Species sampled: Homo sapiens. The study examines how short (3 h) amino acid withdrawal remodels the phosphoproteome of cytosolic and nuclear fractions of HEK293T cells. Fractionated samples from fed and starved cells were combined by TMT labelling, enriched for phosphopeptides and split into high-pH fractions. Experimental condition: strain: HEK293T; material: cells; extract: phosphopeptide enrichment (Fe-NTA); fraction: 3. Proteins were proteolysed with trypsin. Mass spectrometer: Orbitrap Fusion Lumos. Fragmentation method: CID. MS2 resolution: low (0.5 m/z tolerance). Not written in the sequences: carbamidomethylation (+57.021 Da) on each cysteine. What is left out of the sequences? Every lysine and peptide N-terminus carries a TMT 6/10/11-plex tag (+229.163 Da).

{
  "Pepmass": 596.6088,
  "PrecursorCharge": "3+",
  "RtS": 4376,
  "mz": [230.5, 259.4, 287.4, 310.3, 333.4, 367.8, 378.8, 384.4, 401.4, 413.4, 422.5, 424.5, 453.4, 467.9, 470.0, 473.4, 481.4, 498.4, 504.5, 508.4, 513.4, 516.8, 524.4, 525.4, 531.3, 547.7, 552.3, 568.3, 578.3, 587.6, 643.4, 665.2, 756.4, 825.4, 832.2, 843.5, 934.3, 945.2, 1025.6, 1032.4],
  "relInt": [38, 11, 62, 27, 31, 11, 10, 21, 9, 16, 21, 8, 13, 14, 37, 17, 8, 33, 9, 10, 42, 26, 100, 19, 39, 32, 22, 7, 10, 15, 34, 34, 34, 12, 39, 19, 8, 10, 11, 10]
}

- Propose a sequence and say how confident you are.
    GEIGGLSLS(ph)PS(ph)PER, 99%

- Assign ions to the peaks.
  {"b1": 287.4, "y5^2": 333.4, "y6-H3PO4^2": 367.8, "y3": 401.4, "b7-H2O^2": 413.4, "b7^2": 422.5, "y7-H3PO4^2": 424.5, "y8-H3PO4^2": 467.9, "b8-H2O^2": 470.0, "y7^2": 473.4, "b9-H3PO4^2": 513.4, "y8^2": 516.8, "y9-H3PO4^2": 524.4, "b5": 643.4, "y5": 665.2, "b6": 756.4, "b7-H2O": 825.4, "y6": 832.2, "b7": 843.5, "y7": 945.2, "b9-H3PO4": 1025.6, "y8": 1032.4}

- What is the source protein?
  Scavenger receptor class F member 2 (SCARF2, Q96GP6), residues 643 to 656.

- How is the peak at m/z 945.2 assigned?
  m/z: 945.2 | Ion: y7 | Description: the last 7 residues (LSPSPER), charge 1+